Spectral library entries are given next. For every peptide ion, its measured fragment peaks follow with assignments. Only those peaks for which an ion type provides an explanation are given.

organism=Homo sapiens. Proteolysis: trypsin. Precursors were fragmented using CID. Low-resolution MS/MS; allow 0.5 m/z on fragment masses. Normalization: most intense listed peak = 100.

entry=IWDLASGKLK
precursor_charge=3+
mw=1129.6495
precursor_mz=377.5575
m/e | Relative | label
:--- | :--- | :---
266.79 | 9 | y5++
300.23 | 19 | b2+ or b5++
359.16 | 43 | y7++
416.43 | 76 | y8++
445.41 | 7 | y4+
509.51 | 100 | y9++
528.28 | 7 | b4+
532.33 | 11 | y5+
ID confidence: 99%